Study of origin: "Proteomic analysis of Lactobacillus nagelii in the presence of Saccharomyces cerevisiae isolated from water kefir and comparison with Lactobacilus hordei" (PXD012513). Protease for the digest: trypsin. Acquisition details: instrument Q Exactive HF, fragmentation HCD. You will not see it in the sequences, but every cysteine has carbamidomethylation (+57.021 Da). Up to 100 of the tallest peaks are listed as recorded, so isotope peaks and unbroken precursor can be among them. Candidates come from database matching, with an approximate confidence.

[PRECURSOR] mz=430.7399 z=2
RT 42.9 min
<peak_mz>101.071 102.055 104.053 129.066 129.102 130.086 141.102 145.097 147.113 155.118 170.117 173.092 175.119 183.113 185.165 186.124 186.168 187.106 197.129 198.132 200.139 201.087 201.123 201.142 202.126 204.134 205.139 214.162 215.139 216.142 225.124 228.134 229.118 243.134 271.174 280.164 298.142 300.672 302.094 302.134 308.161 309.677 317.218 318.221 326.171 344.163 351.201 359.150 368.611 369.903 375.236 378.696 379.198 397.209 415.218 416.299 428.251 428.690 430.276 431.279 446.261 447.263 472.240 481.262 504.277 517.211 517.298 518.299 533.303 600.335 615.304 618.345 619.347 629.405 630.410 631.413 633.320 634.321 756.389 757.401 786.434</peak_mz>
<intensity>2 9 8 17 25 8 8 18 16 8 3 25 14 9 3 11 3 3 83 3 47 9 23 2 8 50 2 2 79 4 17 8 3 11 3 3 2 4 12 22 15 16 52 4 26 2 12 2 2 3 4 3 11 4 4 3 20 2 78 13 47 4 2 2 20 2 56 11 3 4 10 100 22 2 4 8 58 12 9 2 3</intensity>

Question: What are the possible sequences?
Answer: EITAELGK (0.99)

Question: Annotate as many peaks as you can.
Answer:
ion	m/z
a1	102.055
y1-H2O	129.102
y1-NH3	130.086
internal TA-CO	145.097
y1	147.113
internal TA	173.092
y2-H2O	186.124
y2-NH3	187.106
internal AE	201.087
y2	204.134
y2 M+1	205.139
a2	215.139
a2 M+1	216.142
b2-H2O	225.124
b2	243.134
y6-H2O++	300.672
internal TAE	302.134
y6++	309.677
y3	317.218
y3 M+1	318.221
b3-H2O	326.171
b4-H2O	397.209
b4	415.218
y4-H2O	428.251
y4	446.261
y4 M+1	447.263
y5	517.298
y5 M+1	518.299
y6-H2O	600.335
y6	618.345
y6 M+1	619.347

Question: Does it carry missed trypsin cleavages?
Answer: No site was missed.

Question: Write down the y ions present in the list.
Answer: y1, y2, y3, y4, y5 and y6.